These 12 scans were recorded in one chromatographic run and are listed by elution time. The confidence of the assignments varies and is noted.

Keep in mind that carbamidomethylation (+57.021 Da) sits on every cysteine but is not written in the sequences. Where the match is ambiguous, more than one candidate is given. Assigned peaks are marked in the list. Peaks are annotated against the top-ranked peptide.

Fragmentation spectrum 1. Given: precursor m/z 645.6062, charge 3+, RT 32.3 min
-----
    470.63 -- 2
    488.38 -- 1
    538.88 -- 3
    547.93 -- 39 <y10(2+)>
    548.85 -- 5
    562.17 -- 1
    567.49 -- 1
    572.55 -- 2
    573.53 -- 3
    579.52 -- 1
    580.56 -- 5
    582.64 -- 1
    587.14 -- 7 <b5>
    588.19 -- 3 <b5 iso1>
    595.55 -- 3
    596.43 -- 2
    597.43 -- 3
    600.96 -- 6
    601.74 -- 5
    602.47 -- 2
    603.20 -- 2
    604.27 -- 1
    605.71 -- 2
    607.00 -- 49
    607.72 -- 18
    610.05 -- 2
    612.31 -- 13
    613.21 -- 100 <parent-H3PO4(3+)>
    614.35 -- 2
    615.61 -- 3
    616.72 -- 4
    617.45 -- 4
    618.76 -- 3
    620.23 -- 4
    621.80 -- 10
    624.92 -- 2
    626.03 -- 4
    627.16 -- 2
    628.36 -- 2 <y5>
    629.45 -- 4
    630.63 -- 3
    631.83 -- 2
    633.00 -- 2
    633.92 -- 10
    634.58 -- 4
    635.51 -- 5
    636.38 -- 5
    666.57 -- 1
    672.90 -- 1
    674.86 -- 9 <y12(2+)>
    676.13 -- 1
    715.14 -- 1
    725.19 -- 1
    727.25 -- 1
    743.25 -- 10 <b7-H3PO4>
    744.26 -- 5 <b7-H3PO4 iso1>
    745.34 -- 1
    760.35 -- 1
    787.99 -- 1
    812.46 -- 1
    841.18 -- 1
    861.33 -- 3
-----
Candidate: GREEDSS(ph)PGPQSQSHRT (moderate); else GREEDS(ph)SPGPQSQSHRT (very low)
The site of the modification is ambiguous.

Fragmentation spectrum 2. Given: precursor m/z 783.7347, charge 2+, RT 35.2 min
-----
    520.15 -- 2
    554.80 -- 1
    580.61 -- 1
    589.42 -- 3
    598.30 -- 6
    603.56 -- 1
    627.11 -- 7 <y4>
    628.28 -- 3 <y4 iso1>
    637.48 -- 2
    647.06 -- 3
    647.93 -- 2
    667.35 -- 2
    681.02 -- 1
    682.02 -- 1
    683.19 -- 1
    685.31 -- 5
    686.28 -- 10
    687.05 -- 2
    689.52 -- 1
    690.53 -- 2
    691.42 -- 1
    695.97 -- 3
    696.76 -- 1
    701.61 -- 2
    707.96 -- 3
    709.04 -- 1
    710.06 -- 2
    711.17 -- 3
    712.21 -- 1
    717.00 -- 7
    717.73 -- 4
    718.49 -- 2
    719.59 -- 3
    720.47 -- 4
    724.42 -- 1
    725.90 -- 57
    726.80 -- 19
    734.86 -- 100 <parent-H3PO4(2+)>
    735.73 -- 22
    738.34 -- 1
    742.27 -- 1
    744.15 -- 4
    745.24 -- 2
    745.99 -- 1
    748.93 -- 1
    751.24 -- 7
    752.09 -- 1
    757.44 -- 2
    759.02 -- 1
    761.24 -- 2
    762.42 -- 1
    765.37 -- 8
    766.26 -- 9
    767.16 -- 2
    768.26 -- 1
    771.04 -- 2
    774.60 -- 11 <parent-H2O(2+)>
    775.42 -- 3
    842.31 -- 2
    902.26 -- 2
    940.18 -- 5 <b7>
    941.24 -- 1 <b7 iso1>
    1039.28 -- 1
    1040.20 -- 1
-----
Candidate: WSSS(ph)HCDCCCK (moderate); else WSS(ph)SHCDCCCK (very low)
The site of the modification is ambiguous.
Organism: Mus musculus

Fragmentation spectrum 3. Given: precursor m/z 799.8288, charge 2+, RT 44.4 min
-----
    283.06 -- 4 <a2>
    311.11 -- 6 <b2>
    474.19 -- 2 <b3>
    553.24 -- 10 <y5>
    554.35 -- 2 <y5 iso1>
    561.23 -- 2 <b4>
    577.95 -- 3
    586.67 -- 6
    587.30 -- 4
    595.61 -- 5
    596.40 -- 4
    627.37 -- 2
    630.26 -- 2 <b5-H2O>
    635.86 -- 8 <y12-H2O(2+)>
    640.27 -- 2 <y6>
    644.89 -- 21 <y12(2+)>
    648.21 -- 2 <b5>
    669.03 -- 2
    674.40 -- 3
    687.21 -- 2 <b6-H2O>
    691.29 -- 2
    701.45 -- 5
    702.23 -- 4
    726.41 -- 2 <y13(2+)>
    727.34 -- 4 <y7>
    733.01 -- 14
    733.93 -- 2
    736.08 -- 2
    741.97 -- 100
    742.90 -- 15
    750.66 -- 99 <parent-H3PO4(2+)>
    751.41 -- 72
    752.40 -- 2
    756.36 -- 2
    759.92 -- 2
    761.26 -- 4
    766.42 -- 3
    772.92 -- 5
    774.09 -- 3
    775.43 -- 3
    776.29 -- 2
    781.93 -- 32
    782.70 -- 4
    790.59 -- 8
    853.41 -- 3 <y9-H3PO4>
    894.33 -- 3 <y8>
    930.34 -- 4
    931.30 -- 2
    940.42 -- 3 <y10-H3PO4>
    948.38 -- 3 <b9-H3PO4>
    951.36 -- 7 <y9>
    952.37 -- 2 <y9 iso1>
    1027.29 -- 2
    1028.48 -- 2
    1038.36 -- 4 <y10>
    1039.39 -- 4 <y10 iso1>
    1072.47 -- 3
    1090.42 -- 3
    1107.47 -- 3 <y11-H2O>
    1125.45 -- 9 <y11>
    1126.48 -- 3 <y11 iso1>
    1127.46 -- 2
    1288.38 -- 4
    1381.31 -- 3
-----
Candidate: FYYSSGS(ph)SSPTHAK (moderate); else FYYSSGSSS(ph)PTHAK (very low); else FYYSSGSS(ph)SPTHAK (very low)
The site of the modification is ambiguous.
Organism: Mus musculus

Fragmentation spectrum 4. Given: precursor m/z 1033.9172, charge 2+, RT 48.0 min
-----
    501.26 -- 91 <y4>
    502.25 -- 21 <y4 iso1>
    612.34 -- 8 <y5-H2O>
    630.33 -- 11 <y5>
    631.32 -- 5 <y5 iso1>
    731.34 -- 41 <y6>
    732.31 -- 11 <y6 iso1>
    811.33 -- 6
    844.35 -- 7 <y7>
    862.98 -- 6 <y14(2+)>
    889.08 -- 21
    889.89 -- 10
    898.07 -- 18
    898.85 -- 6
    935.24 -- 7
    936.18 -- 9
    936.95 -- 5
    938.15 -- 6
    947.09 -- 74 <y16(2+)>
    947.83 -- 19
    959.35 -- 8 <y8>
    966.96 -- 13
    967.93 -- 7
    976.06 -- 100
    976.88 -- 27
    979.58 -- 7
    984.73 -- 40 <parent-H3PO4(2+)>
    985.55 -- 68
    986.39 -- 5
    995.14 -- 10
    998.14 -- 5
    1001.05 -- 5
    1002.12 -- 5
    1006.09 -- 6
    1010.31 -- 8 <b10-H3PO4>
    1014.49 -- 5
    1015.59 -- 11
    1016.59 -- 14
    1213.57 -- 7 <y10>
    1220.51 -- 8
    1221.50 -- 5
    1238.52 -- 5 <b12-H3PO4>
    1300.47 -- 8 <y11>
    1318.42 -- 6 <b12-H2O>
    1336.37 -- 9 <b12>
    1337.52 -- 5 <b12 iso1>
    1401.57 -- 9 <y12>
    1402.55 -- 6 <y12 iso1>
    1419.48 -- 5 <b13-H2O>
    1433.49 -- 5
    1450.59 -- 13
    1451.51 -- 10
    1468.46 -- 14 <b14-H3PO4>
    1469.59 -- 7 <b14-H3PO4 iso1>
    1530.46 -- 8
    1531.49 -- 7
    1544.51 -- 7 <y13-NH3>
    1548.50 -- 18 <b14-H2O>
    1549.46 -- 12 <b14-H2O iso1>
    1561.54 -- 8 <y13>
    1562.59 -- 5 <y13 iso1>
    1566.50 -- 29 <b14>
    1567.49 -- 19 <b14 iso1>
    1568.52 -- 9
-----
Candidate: SSPAYCTSS(ph)SDITEPEQK (low); else SSPAYCTSSS(ph)DITEPEQK (low); else SSPAYCTS(ph)SSDITEPEQK (very low)
The site of the modification is ambiguous.
Organism: Mus musculus

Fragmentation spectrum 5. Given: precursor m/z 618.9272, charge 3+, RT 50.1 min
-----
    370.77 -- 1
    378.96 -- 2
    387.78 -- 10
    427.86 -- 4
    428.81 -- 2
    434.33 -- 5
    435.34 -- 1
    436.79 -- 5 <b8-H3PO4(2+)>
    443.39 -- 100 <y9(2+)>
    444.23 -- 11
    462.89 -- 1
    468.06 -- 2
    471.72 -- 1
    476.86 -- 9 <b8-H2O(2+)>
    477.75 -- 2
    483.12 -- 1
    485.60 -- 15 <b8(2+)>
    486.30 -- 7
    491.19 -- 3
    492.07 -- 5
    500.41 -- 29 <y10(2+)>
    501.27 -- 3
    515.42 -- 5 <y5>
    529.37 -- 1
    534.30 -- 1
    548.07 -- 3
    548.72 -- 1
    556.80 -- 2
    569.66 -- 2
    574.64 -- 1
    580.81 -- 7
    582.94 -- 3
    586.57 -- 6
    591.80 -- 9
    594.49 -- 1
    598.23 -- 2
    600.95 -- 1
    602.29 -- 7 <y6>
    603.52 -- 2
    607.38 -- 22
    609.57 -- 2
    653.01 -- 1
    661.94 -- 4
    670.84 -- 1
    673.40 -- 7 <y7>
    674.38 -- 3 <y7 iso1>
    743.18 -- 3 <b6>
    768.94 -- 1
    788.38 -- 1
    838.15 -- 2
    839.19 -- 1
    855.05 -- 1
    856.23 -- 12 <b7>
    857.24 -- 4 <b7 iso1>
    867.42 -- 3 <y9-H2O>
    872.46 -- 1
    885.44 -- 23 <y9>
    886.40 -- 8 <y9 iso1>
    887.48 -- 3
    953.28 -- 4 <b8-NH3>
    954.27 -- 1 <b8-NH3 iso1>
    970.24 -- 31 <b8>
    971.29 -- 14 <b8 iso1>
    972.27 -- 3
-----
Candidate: S(ph)HSS(ph)PSLNPDASPVTAK (low); else SHS(ph)S(ph)PSLNPDASPVTAK (very low); else S(ph)HS(ph)SPSLNPDASPVTAK (very low); else SHSS(ph)PS(ph)LNPDASPVTAK (very low)
The site of the modification is ambiguous.
Organism: Mus musculus

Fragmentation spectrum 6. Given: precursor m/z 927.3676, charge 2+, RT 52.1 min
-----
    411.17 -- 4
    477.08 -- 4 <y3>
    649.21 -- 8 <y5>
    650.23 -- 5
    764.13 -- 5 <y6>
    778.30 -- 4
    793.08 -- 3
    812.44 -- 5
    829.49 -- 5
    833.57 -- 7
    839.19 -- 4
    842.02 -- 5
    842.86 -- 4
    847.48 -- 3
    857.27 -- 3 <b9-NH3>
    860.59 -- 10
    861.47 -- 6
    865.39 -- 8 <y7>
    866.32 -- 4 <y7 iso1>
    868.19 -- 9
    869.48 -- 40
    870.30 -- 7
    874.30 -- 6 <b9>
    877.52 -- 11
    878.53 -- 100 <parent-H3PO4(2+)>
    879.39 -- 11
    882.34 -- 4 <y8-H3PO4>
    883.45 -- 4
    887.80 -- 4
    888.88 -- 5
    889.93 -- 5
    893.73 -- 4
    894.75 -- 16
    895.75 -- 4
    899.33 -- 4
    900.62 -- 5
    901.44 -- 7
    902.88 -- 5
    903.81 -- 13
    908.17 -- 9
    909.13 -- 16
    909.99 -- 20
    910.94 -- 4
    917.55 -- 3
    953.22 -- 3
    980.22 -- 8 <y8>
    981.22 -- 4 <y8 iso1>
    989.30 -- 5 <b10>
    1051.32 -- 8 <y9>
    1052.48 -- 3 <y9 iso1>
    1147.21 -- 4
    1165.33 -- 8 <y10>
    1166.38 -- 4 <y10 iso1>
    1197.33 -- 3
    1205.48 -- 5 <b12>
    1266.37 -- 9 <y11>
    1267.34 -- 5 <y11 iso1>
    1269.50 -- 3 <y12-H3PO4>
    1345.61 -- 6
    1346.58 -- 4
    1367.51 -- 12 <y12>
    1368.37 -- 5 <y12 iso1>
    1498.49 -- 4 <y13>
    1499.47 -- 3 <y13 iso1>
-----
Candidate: GLGQMTTNADTDGDS(ph)YK (very high)
Formula: C71H113N20O34PS | Precursor mass error: +1.1 ppm | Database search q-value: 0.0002 | Organism: Mus musculus

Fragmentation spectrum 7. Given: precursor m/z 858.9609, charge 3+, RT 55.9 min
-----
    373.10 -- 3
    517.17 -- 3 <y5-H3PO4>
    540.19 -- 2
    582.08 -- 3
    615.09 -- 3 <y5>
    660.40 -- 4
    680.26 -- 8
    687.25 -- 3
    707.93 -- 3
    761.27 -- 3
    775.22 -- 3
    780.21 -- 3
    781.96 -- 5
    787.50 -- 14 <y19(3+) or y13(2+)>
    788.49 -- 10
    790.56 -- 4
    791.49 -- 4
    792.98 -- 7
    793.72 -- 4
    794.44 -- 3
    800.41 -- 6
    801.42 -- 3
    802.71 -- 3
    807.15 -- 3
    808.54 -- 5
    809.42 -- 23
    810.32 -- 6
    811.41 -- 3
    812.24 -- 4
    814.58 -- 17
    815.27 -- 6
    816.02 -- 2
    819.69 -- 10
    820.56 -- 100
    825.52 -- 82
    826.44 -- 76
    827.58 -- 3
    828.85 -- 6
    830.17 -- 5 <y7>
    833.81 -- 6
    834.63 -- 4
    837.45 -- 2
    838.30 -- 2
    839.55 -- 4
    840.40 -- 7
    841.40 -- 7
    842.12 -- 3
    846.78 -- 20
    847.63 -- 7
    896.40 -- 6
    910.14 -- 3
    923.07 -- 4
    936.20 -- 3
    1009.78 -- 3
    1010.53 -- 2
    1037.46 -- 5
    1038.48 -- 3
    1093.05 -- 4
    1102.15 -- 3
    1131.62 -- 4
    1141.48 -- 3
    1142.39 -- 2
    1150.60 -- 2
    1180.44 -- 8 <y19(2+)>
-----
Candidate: QSPDEFCHS(ph)DFEDASQGS(ph)DTR (low); else QSPDEFCHS(ph)DFEDAS(ph)QGSDTR (very low); else QSPDEFCHS(ph)DFEDASQGSDT(ph)R (very low); else QS(ph)PDEFCHSDFEDASQGS(ph)DTR (very low)
The site of the modification is ambiguous.
Organism: Mus musculus

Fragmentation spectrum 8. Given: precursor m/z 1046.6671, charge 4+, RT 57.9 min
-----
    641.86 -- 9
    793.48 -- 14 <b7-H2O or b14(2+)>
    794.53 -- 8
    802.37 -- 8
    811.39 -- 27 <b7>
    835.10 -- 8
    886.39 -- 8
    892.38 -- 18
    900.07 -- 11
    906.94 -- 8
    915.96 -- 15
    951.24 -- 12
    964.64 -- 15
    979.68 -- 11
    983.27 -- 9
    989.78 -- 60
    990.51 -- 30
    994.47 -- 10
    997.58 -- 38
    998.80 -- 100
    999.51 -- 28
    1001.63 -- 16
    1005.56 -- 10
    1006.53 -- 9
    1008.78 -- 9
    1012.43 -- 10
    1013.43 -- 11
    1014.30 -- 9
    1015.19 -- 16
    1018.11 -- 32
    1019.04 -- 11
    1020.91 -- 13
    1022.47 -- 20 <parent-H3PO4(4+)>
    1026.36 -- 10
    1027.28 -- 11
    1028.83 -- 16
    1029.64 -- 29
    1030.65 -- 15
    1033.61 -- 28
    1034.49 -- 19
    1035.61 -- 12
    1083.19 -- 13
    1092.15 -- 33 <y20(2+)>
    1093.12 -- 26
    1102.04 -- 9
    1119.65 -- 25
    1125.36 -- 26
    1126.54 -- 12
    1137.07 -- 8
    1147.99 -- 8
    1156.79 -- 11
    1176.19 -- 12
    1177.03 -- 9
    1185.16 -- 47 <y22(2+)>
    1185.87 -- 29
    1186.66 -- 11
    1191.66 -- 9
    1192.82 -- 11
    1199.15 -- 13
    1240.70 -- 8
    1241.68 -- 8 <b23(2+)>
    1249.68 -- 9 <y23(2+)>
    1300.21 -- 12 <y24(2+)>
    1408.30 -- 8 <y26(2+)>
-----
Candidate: FTGYQTIQQQSSSETEGEGGNT(ph)ADASS(ph)EEEGDRVEDGK (very low); else FTGYQTIQQQSSSETEGEGGNT(ph)ADAS(ph)SEEEGDRVEDGK (very low); else FTGYQTIQQQSSSETEGEGGNTADAS(ph)S(ph)EEEGDRVEDGK (very low); else FTGYQTIQQQSSS(ph)ETEGEGGNTADASS(ph)EEEGDRVEDGK (very low)
The site of the modification is ambiguous.

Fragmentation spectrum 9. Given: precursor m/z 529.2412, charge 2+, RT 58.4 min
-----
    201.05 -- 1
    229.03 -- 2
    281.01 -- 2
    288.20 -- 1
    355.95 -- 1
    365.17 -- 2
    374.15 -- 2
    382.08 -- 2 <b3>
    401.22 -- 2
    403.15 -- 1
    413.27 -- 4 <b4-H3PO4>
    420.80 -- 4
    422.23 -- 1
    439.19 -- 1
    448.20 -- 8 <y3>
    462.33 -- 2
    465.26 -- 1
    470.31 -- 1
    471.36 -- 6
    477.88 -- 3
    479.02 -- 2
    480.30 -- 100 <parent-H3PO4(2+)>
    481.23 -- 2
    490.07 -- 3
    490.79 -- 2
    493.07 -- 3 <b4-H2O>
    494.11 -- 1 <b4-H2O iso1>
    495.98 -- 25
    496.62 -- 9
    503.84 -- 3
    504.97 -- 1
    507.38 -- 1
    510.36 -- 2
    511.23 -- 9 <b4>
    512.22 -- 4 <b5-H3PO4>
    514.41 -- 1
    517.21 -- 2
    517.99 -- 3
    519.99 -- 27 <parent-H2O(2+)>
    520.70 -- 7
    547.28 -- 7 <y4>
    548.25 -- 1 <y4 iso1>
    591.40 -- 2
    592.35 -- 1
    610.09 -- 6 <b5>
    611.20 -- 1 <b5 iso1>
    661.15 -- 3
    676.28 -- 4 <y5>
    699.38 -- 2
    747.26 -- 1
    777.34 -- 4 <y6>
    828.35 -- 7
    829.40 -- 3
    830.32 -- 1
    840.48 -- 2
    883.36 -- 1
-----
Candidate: S(ph)LTEVCLR (high)
Formula: C40H73N12O17PS | Precursor mass error: +0.3 ppm | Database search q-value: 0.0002 | Organism: Mus musculus

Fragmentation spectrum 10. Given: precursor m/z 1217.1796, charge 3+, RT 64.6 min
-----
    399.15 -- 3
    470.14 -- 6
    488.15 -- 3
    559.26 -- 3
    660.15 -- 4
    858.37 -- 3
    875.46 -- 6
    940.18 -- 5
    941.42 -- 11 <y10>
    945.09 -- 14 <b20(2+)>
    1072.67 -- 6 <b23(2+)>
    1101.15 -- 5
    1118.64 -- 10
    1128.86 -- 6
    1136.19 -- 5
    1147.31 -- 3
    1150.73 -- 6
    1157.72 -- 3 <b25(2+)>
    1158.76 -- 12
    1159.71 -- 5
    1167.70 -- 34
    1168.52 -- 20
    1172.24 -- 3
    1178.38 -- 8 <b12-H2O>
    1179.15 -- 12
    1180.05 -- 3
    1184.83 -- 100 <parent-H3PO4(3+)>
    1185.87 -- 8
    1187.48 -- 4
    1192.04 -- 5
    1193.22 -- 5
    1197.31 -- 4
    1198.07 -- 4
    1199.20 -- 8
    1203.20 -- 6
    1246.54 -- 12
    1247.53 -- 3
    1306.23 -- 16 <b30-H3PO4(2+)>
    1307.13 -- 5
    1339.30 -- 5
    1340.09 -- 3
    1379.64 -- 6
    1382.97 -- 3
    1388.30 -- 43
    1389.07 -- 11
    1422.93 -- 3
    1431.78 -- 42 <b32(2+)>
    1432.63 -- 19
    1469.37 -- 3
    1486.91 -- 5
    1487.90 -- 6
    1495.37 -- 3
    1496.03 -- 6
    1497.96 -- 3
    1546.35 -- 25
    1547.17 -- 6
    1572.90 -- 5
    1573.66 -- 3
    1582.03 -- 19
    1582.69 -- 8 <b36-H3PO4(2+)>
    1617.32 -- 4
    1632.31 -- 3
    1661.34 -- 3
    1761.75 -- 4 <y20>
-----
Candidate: AESSAATQS(ph)PSVSSSSSGAEPSALGGGGGS(ph)PGACPALGAK (very low); else AESS(ph)AATQSPSVSSSSSGAEPSALGGGGGS(ph)PGACPALGAK (very low); else AES(ph)SAATQSPSVSSSSSGAEPSALGGGGGS(ph)PGACPALGAK (very low); else AESSAAT(ph)QSPSVSSSSSGAEPSALGGGGGS(ph)PGACPALGAK (very low)
The site of the modification is ambiguous.

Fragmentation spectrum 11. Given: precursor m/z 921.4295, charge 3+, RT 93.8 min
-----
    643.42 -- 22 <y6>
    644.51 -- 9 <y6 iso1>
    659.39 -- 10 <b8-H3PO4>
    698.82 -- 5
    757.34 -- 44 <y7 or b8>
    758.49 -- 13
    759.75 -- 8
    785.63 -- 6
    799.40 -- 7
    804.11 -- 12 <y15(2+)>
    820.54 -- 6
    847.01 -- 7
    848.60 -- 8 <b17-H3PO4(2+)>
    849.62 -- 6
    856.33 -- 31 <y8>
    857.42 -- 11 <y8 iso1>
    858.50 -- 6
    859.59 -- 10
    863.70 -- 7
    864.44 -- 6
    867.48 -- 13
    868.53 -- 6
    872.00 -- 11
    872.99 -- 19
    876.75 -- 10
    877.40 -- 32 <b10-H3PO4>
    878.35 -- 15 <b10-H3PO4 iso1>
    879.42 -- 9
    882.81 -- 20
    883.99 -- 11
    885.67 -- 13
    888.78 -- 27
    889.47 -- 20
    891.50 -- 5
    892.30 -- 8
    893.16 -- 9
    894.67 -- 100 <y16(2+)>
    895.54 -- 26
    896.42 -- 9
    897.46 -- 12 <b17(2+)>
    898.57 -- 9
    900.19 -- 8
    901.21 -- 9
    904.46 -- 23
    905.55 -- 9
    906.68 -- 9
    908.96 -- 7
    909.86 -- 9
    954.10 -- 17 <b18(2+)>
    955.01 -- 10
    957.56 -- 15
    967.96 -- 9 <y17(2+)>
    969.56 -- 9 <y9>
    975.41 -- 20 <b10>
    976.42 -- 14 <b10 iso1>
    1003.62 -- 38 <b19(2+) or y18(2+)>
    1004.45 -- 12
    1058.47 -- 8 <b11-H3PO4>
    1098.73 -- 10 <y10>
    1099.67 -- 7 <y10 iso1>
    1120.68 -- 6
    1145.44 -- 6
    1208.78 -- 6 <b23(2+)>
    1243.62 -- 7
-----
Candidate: S(ph)SGTASSVAFT(ph)PLQGLEIVNPQAAEK (very low); else SSGTAS(ph)SVAFT(ph)PLQGLEIVNPQAAEK (very low); else SS(ph)GTASSVAFT(ph)PLQGLEIVNPQAAEK (very low); else SSGTASS(ph)VAFT(ph)PLQGLEIVNPQAAEK (very low)
The site of the modification is ambiguous.

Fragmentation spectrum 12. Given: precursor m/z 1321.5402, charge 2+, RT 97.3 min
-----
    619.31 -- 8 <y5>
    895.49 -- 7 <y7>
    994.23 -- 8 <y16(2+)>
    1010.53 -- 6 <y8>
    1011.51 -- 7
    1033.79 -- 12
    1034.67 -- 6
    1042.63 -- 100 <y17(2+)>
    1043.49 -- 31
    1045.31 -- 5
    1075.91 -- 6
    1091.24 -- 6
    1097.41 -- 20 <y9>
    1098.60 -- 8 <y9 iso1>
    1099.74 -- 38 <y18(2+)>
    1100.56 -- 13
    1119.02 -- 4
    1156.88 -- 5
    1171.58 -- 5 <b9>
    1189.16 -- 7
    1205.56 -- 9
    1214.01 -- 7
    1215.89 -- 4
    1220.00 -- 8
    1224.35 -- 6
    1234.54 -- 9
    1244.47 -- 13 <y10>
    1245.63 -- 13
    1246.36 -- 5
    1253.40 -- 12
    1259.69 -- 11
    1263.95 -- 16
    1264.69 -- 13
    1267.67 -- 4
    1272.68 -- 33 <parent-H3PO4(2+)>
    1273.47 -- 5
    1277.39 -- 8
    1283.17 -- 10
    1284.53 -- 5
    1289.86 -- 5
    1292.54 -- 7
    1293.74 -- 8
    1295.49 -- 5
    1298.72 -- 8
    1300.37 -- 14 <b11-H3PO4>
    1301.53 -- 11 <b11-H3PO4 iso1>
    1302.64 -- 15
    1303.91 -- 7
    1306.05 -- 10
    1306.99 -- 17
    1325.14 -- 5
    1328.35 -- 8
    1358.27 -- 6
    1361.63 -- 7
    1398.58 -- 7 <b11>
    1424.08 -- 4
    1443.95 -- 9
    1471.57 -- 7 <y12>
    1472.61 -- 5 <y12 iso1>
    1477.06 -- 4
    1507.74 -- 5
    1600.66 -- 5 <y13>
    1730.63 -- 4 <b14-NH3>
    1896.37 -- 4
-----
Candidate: S(ph)YNNPPCEENLFSDYISEVER (high)
Formula: C110H161N28O44PS | Precursor mass error: -0.8 ppm | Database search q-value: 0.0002 | Organism: Mus musculus

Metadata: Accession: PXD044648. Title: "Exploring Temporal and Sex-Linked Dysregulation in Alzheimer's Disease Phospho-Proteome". The analysed material came from Mus musculus. Digest: trypsin. Acquisition: CID on LTQ Orbitrap Elite. MS2 resolution: low (0.5 m/z tolerance).